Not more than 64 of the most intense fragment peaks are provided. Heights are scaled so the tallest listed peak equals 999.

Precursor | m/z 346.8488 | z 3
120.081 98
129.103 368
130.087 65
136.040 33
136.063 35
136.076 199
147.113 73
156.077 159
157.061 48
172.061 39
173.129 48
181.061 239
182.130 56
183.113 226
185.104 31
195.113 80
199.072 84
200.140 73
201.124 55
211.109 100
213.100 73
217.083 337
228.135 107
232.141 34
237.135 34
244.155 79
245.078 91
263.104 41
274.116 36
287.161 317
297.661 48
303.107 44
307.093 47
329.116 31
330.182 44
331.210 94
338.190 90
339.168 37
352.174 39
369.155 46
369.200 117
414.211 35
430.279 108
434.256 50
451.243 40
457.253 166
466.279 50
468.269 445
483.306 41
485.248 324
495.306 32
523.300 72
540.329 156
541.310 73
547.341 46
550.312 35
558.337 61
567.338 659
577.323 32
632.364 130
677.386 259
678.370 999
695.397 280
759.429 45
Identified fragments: 156.077 = y1 | 213.100 = y2 | 369.200 = y3 | 185.104 = y3++ | 468.269 = y4 | 567.338 = y5 | 695.397 = y6 | 245.078 = b2 | 352.174 = y3-NH3 | 451.243 = y4-NH3 | 550.312 = y5-NH3 | 678.370 = y6-NH3 | 217.083 = a2 | 200.140 = int(VQ-CO) | 228.135 = int(VQ) | 483.306 = int(QVVR)
Suggested sequence: DEVQVVRGH
ID confidence: very strong, 99%
Other contenders: none close
Mods: none
Calculated monoisotopic mass: 1037.5254 Da
Mass error: -0.8 ppm
Backbone bonds with an ion: 7 of 8
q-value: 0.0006
Precursor neutral mass: 1037.525 Da
Order taken from the database: D1-E2

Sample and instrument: The specimen is from Homo sapiens. Experimental condition: material: lung tumor tissue; clinical group: non-small cell lung carcinoma; extract: MHC class I immunoprecipitation (W6/32), eluted peptides. Protease: none. Acquisition was done on orbitrap.